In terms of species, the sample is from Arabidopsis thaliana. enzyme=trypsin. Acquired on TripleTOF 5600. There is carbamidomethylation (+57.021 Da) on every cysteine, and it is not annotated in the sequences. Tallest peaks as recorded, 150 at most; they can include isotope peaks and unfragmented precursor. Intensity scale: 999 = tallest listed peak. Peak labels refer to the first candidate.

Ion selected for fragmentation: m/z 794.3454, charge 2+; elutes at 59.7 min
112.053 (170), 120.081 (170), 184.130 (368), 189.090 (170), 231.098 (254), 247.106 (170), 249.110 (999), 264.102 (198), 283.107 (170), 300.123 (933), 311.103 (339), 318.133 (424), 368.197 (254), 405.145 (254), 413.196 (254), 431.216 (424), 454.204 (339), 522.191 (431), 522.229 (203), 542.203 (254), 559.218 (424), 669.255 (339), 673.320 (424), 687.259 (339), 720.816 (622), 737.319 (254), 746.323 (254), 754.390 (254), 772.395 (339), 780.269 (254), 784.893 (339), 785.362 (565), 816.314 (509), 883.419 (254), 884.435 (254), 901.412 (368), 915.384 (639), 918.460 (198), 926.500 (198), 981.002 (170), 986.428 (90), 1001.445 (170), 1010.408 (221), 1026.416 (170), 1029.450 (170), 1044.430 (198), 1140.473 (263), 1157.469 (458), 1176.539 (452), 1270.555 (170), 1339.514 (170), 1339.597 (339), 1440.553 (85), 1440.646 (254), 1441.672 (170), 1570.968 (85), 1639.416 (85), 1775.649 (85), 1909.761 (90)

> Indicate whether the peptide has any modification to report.
Yes, oxidation on M11.

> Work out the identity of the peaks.
m/z 249.110: y2
m/z 559.218: y4
m/z 687.259: y5
m/z 816.314: y6
m/z 915.384: y7
m/z 986.428: y8
m/z 1157.469: y10
m/z 1270.555: y11
m/z 318.133: b3
m/z 431.216: b4
m/z 673.320: b7
m/z 772.395: b8
m/z 901.412: b9
m/z 1176.539: b11
m/z 1339.597: b12
m/z 1440.646: b13
m/z 231.098: y2-H2O
m/z 669.255: y5-H2O
m/z 1026.416: y9-NH3
m/z 1140.473: y10-NH3
m/z 300.123: b3-H2O
m/z 413.196: b4-H2O
m/z 754.390: b8-H2O
m/z 883.419: b9-H2O
m/z 189.090: a2
m/z 405.145: int(EQM[Oxidation])

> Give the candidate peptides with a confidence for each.
DTTLNGAVEQM[Oxidation]YTE
Confidence in the match: 99%